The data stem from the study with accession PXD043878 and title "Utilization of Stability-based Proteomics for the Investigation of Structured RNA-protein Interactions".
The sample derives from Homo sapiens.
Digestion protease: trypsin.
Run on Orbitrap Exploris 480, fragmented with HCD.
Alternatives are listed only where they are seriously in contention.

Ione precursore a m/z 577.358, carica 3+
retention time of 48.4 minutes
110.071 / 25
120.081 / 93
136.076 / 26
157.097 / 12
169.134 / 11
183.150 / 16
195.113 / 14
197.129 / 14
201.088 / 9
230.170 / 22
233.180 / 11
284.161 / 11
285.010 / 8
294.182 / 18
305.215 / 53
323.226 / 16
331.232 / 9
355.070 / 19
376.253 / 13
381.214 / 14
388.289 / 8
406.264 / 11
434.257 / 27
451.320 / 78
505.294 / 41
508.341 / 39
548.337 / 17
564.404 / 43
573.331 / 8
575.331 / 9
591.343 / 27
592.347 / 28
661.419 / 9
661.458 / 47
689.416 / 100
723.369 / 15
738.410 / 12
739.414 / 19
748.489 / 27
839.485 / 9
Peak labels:
451.32 → y1 +K[TMTpro]
564.40 → y2 +L
661.46 → y3 +P
331.23 → y3++
748.49 → y4 +S
434.26 → b1 +[TMTpro]-E
505.29 → b2 +A
689.42 → b4 +AL
406.26 → a1
548.34 → a3
661.42 → a4
169.13 → int PV-CO
195.11 → int PP
197.13 → int PV
284.16 → int PVS
294.18 → int PPV
381.21 → int PPVS
305.22 → cleaved tag
Sequences that fit:
1. [TMTpro]-EAALPPVSPLK[TMTpro] [99%]
Chemical formula: C68[13C]14H138N14[15N]4O21 | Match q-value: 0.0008 | Protein's organism: Homo sapiens | Neutral mass: 1729.052 Da | Residues the ladder does not order: A3-L4, P5-V7